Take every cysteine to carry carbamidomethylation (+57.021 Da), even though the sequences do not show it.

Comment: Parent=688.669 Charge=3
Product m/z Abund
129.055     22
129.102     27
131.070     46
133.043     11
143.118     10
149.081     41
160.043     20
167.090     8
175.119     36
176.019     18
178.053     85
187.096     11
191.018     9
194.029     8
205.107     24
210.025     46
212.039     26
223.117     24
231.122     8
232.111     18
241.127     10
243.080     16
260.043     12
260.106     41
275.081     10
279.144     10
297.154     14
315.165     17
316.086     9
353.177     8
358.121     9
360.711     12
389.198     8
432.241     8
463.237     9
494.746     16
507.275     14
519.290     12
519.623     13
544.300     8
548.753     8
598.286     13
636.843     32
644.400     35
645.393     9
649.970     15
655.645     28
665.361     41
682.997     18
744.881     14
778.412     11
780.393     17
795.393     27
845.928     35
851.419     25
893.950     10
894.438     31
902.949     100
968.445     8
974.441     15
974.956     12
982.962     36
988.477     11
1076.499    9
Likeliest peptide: VCNTTTDRKHADTFLER
Match confidence: 0.99
PTMs: only the fixed ones | Elemental formula: C85H138N28O30S | Theoretical neutral mass: 2062.9854 Da | Explained intensity: 41% | Bond coverage: 10 of 16 | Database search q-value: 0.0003 | From protein: Inositol 1,4,5-trisphosphate-gated calcium channel ITPR2 (Itpr2, Q9Z329) | Position in protein: 1461-1477 | Protein's organism: Mus musculus
Peak identities: y1+ = 175.119 | y5+ = 665.361 | y6+ = 780.393 | y7+ = 851.419 | y8+ = 988.477 | y8++ = 494.746 | y10++ = 636.843 | y12++ = 744.881 | y14++ = 845.928 | y15++ = 902.949 | y16++ = 982.962 | y16+++ = 655.645 | b2+ = 260.106 | y15-H2O++ = 893.950 | y15-NH3++ = 894.438 | b10-H2O++ = 598.286 | a2+ = 232.111 | parent-NH3+++ = 682.997 | internal CN = 275.081 | imm. C(cam) = 133.043

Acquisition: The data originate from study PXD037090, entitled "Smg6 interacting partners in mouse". The origin of the sample is Mus musculus. Sample conditions: material: testis lysate; treatment: immunoprecipitation with anti-SMG7. Proteolysis was carried out with trypsin. These are HCD spectra acquired on LTQ Orbitrap Elite.